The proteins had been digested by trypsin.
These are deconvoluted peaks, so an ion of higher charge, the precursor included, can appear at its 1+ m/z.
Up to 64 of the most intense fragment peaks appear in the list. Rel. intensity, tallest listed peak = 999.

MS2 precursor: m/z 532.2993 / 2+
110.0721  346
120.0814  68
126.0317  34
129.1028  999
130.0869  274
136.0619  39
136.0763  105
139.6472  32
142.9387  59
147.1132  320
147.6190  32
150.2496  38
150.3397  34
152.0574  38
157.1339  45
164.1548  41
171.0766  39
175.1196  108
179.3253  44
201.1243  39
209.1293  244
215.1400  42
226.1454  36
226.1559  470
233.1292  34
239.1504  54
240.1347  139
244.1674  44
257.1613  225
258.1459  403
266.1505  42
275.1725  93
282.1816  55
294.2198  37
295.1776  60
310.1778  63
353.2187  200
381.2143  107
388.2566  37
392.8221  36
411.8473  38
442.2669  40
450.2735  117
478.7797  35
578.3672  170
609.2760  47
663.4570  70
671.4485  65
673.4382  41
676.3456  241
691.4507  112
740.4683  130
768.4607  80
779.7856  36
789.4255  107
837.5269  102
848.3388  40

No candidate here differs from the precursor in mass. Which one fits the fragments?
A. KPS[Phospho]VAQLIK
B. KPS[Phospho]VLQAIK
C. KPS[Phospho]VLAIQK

C, peptide KPS[Phospho]VLAIQK. b and y ions that find a matching peak: 3 for A, 3 for B and 7 for C.

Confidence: very strong, 99%
Fragment matches: 147.1132 y1; 275.1725 y2; 388.2566 y3; 671.4485 y6; 226.1559 b2; 676.3456 b6; 789.4255 b7; 129.1028 y1-H2O; 130.0869 y1-NH3; 257.1613 y2-H2O; 258.1459 y2-NH3; 442.2669 y4-NH3; 740.4683 y7-H3PO4; 837.5269 y8-H3PO4; 209.1293 b2-NH3; 295.1776 b3-H3PO4; 578.3672 b6-H3PO4; 691.4507 b7-H3PO4